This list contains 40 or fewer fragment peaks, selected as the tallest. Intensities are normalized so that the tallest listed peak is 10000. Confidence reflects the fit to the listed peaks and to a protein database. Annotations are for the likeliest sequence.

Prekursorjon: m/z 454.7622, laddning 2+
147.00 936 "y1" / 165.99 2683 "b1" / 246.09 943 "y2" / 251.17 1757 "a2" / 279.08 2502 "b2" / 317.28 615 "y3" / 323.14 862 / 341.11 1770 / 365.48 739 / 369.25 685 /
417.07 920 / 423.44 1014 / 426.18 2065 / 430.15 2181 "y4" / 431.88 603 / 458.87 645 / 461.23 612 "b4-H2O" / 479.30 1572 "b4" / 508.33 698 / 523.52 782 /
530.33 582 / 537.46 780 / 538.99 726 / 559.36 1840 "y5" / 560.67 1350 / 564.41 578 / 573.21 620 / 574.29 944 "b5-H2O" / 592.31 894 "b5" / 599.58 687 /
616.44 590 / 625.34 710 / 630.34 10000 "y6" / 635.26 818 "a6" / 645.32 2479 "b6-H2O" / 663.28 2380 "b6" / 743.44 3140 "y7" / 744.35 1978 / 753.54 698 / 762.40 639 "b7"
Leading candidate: (fo)-HLAELAVK (confidence 90%)
Molecular formula: C41H69N11O12; Calculated monoisotopic mass: 907.5127 Da; Explained intensity: 65%; Backbone bonds with an ion: 7 of 7; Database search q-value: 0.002; Protein match: Protein shisa-9 (Shisa9, Q9CZN4); Position in protein: 312-319; Order not fixed by the main ion series: none

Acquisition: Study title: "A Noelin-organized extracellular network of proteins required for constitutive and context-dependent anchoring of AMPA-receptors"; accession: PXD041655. The study's record names Mus musculus and Rattus norvegicus. Sample conditions: method: Orbitrap Elite, nanoLC-MS/MS, CID top-10, positive; genotype: Noelin-1/2/3 triple knockout; treatment: affinity purification with anti-GluA1-4 antibody mix. The sample was digested using trypsin. The method of fragmentation was CID. The fragment scans are low resolution (about ±0.5 m/z).